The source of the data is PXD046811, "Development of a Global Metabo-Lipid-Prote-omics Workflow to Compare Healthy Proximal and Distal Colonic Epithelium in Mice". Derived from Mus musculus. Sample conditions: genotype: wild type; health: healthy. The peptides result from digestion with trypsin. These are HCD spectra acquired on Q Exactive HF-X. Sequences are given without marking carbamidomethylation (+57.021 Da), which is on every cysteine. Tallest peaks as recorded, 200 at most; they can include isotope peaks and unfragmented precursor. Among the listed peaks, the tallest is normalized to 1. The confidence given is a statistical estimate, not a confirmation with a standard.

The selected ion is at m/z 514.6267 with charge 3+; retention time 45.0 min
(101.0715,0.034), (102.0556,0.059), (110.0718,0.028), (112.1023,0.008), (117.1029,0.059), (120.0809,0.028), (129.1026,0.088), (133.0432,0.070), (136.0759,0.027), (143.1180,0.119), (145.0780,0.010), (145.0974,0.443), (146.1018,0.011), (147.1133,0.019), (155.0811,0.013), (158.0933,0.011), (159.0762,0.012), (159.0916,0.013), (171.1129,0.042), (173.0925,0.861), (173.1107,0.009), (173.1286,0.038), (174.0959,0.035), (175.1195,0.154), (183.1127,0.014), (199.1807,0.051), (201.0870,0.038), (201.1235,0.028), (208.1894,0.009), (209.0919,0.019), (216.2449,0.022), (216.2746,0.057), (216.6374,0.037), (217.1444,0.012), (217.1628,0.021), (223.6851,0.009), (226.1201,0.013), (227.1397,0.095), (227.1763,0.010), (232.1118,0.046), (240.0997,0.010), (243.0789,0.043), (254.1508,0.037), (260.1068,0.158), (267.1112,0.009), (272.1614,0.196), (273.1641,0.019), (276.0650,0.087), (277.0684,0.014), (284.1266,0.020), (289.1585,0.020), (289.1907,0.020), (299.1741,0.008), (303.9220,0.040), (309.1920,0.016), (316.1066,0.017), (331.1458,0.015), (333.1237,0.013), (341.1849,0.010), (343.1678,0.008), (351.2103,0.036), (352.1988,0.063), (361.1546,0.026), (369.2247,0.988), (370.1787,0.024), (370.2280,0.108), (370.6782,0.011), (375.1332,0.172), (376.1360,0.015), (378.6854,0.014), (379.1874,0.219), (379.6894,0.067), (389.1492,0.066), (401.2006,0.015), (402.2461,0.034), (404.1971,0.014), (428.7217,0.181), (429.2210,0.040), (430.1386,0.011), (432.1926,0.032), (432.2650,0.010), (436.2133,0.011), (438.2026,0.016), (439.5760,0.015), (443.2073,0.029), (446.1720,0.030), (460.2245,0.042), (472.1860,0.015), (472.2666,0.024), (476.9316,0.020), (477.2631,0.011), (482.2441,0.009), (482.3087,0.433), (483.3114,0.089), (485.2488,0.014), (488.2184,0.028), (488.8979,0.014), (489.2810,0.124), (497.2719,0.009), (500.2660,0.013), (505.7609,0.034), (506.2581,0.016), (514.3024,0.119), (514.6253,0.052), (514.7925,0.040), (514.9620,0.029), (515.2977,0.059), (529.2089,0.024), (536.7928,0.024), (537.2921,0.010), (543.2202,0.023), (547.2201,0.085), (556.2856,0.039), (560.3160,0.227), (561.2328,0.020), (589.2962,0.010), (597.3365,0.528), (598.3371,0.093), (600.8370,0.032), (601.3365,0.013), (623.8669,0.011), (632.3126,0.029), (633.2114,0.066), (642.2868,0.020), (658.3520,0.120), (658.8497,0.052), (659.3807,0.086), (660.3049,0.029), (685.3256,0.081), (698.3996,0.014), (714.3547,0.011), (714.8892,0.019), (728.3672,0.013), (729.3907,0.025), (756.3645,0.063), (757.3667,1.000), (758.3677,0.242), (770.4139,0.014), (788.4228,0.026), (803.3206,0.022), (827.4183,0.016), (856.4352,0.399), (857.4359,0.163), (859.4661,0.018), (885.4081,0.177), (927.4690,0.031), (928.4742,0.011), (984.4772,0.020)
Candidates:
1. LIDKEVISPDTRR (strong, 90%)
Molecular formula: C66H116N20O22 | Calculated monoisotopic mass: 1540.8573 Da | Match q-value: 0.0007 | Taxon: Mus musculus | Residues the ladder does not order: I7-D10, T11-R12
Identified fragments: y1 (175.1195) | y3 (432.2650) | y3++ (216.6374) | y8++ (472.2666) | y9++ (536.7928) | y10++ (600.8370) | y11++ (658.3520) | y12++ (714.8892) | y12+++ (476.9316) | b2 (227.1763) | b6 (698.3996) | y1-NH3 (158.0933) | y6-NH3 (714.3547) | b4-NH3++ (227.1397) | b9-H2O++ (489.2810) | a2 (199.1807) | precursor+++ (514.6253) | immonium E (102.0556) | y12+++ M+1 (477.2631) | precursor+++ M+1 (514.9620) | y9++ M+1 (537.2921) | y10++ M+1 (601.3365) | y11++ M+1 (658.8497)
Probably co-isolated: TAVCDIPPR, 2+, precursor 514.76. Ions: b2 (173.0925) | b3 (272.1614) | y3 (369.2247) | b4 (432.1926) | y4 (482.3087) | b5 (547.2201) | y5 (597.3365) | b6 (660.3049) | y6 (757.3667) | y7 (856.4352) | y8 (927.4690)